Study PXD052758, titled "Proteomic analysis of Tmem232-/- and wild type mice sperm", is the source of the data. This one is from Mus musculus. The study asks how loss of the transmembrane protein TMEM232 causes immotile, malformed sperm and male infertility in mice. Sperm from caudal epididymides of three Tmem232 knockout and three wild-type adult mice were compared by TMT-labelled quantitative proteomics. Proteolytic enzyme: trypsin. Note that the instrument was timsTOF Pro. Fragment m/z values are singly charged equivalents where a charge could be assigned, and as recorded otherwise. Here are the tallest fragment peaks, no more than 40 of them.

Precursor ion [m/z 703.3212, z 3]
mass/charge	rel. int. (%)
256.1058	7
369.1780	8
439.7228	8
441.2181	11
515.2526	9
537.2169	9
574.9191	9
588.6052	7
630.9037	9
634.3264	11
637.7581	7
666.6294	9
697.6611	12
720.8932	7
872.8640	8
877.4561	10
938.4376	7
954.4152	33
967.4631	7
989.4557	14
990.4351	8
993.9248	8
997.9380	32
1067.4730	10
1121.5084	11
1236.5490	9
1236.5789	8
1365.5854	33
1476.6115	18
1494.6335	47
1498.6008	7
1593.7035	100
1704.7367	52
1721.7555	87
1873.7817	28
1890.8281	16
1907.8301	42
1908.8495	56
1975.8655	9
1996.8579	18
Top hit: LSWQVEEDEDKDWVSSR
Confidence in the match: near certain, 99%
Error: -3.6 ppm | Explained intensity: 72% | Backbone bonds with an ion: 10 of 16 | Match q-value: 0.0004 | Residues whose order the peaks leave open: E9-D10, K11-D12, W13-R17
Peak assignments: {"y5": 634.3264, "y7": 877.4561, "y9": 1121.5084, "y10": 1236.5490, "y11": 1365.5854, "y12": 1494.6335, "y13": 1593.7035, "y14": 1721.7555, "y15": 1907.8301, "y15 2+": 954.4152, "y16 2+": 997.9380, "b4": 515.2526, "y12-H2O": 1476.6115, "y14-NH3": 1704.7367, "y15-NH3": 1890.8281, "precursor-NH3 3+": 697.6611, "y15 M+1": 1908.8495}